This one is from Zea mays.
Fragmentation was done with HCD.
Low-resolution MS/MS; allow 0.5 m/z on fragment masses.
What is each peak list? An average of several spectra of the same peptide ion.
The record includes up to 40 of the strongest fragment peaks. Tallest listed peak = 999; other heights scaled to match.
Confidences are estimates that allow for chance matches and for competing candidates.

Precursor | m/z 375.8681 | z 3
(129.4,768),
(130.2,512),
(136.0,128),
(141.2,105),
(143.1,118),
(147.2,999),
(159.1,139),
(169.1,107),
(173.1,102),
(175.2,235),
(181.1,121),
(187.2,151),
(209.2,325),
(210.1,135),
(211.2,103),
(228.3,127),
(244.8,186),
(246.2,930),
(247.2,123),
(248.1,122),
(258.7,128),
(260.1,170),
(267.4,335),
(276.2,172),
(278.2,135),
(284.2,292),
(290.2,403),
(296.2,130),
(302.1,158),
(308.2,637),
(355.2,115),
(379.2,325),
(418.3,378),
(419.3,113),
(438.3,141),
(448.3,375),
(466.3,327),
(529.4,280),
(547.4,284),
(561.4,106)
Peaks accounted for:
mz,ion
147.2,y1 +K
246.2,y2 +V
418.3,y4 +GD
547.4,y5 +E
308.2,b3 +GLH
379.2,b4 +A
466.3,b5 +S
228.3,y2-18
561.4,b6-18
143.1,a2
290.2,b6^2+ or b3-18
419.3,y4 isotope
Top hit: GLHASIEGDVK
How sure: almost certain, 99%
PTMs: none
Theoretical neutral mass: 1124.5826 Da
Explained intensity: 45%
Stretches of unproven order: G1-H3, G8-D9